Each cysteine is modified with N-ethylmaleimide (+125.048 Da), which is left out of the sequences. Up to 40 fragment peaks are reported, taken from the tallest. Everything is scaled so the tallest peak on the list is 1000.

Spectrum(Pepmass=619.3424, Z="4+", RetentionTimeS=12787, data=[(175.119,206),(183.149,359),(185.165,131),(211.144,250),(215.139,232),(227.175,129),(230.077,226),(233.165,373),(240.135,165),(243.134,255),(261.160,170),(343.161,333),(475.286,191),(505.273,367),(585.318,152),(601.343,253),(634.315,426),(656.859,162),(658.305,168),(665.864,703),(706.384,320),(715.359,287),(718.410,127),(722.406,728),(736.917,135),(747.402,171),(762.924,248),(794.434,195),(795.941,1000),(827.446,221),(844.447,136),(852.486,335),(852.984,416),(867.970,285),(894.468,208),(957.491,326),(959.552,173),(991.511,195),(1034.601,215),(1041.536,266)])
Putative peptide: NDLVDTLLFLEEIQIKDKAEK (prob. 99%)
Mods: none
Molecular formula: C111H184N26O37
Explained intensity: 53%
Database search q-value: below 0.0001
Protein match: N-terminal kinase-like protein (yata, Q9VAH7)
Species: Drosophila melanogaster
Order not fixed by the main ion series: N1-D2, V4-T6, E12-I13, Q14-I15, K16-D17, K18-K21
Annotated peaks:
475.286	y4
718.410	y6
959.552	y8
601.343	y10++
665.864	y11++
722.406	y12++
795.941	y13++
852.486	y14++
230.077	b2
343.161	b3
658.305	b6
656.859	y11-H2O++
215.139	internal TL
227.175	internal LL
233.165	internal LF-CO
243.134	internal LE
261.160	internal LF
852.984	y14++ iso1

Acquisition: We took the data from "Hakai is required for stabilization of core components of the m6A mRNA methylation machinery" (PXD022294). Sample: Drosophila melanogaster. Sample conditions: strain: S2R+; material: cells; genotype: control knockdown (lacZ dsRNA). Digestion: trypsin. Instrument and fragmentation method: Q Exactive Plus, HCD.